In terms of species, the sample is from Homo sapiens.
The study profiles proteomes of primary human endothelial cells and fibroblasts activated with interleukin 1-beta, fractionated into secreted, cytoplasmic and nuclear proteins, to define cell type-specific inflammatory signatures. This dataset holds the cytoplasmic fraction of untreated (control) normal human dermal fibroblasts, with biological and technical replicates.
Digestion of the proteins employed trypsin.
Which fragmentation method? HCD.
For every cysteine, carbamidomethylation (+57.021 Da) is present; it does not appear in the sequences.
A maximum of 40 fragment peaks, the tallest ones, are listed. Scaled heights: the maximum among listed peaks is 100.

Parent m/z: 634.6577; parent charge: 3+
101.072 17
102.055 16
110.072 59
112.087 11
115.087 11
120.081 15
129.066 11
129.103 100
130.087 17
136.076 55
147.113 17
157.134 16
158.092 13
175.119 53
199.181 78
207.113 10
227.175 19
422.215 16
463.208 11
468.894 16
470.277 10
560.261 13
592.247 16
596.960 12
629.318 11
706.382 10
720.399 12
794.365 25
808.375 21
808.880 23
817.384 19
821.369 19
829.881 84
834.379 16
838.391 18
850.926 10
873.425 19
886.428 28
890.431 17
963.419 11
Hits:
#1 LIAAERERELEECQR, probability 0.99
Formula: C77H132N26O28S; Precursor mass error: +4.6 ppm; Bond coverage: 8 of 14; Source protein: E3 ubiquitin-protein ligase CHIP (STUB1, Q9UNE7); Location: 168-182; Protein's organism: Homo sapiens; Measured neutral mass: 1900.951 Da; Order taken from the database: A3-E7, L10-E11, C13-Q14
Peak assignments: 101.072 immonium Q | 102.055 immonium E | 112.087 immonium R-17 | 158.092 y1-17 | 175.119 y1 | 199.181 a2 | 227.175 b2 | 463.208 y3 | 470.277 b8^2+ | 560.261 y8^2+ | 592.247 y4 | 596.960 y14^3+ | 794.365 y12-17^2+ | 829.881 y13-17^2+ | 834.379 y6 | 838.391 y13^2+ | 886.428 y14-17^2+ | 963.419 y7